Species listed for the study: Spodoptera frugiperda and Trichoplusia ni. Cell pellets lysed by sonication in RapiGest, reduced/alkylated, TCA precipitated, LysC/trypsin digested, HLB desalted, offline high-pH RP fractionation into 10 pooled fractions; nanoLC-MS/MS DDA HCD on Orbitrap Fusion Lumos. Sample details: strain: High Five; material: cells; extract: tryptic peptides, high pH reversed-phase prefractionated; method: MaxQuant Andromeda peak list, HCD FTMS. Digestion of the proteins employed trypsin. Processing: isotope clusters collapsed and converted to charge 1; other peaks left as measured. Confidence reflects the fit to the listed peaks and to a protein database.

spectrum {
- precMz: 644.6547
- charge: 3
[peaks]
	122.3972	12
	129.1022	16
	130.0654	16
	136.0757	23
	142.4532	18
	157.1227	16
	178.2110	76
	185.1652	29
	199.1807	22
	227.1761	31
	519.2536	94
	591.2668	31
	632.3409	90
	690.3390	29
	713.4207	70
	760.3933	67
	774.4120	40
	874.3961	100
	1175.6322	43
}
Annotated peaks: 519.2536 is y4; 632.3409 is y5; 760.3933 is y6; 227.1761 is b2; 874.3961 is b8; 199.1807 is a2
Proposed peptide: LLLDC[Carbamidomethyl]GSDINAQIETNR [90%]
Modified residues: carbamidomethylation on C5
Formula: C79H134N24O30S
Bonds covered: 5 of 16
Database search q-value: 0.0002
Precursor neutral mass: 1930.942 Da